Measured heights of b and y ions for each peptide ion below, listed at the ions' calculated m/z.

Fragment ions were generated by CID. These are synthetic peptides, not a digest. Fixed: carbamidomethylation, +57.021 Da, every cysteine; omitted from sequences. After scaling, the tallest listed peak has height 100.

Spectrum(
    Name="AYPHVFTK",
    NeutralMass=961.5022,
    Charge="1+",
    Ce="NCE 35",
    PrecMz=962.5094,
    ions=[(395.229, 2, "y3"), (469.219, 7, "b4"), (494.297, 7, "y4"), (568.288, 38, "b5"), (631.356, 2, "y5"), (715.356, 35, "b6"), (728.409, 100, "y6"), (816.404, 26, "b7"), (891.472, 3, "y7")]
)

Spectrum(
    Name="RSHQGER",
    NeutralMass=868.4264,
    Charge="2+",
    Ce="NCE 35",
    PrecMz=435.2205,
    ions=[(175.119, 68, "y1"), (244.140, 7, "b2"), (255.133, 5, "b4++"), (283.643, 5, "b5++"), (304.162, 5, "y2"), (313.654, 10, "y5++"), (348.165, 34, "b6++"), (357.170, 15, "y6++"), (361.183, 12, "y3"), (381.199, 20, "b3"), (489.242, 12, "y4"), (509.258, 15, "b4"), (566.279, 12, "b5"), (626.300, 27, "y5"), (695.322, 100, "b6"), (713.333, 54, "y6")]
)

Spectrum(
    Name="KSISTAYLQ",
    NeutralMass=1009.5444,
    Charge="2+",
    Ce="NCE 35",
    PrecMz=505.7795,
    ions=[(147.076, 12, "y1"), (216.134, 1, "b2"), (260.160, 27, "y2"), (329.218, 8, "b3"), (376.203, 1, "b7++"), (416.250, 6, "b4"), (423.224, 16, "y3"), (432.745, 12, "b8++"), (494.261, 15, "y4"), (517.298, 7, "b5"), (588.335, 21, "b6"), (595.309, 8, "y5"), (682.341, 9, "y6"), (751.398, 44, "b7"), (795.425, 2, "y7"), (864.483, 100, "b8")]
)

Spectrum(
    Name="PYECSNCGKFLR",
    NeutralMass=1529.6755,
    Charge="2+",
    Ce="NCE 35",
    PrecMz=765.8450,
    ions=[(261.123, 23, "b2"), (288.203, 10, "y2"), (390.166, 29, "b3"), (435.271, 49, "y3"), (491.250, 3, "y8++"), (550.197, 15, "b4"), (563.366, 14, "y4"), (571.266, 30, "y9++"), (620.388, 35, "y5"), (635.787, 86, "y10++"), (637.229, 6, "b5"), (678.789, 1, "b11++"), (717.319, 100, "y11++"), (751.272, 8, "b6"), (780.419, 34, "y6"), (894.461, 40, "y7"), (911.302, 6, "b7"), (968.324, 3, "b8"), (981.493, 66, "y8"), (1096.419, 27, "b9"), (1141.524, 87, "y9"), (1243.487, 8, "b10"), (1270.567, 52, "y10"), (1356.571, 23, "b11"), (1433.630, 6, "y11")]
)

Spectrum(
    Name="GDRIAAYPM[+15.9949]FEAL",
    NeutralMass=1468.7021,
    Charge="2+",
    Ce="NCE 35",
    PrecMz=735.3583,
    ions=[(329.157, 2, "b3"), (332.182, 2, "y3"), (442.241, 3, "b4"), (479.250, 3, "y4"), (496.237, 2, "b9++"), (513.278, 13, "b5"), (569.771, 6, "b10++"), (584.315, 29, "b6"), (626.285, 3, "y5"), (634.292, 20, "b11++"), (649.334, 4, "y11++"), (669.811, 56, "b12++"), (706.848, 40, "y12++"), (723.338, 61, "y6"), (747.378, 100, "b7"), (844.431, 2, "b8"), (886.401, 24, "y7"), (957.439, 10, "y8"), (991.467, 7, "b9"), (1028.476, 4, "y9"), (1138.535, 6, "b10"), (1141.560, 1, "y10"), (1267.578, 4, "b11")]
)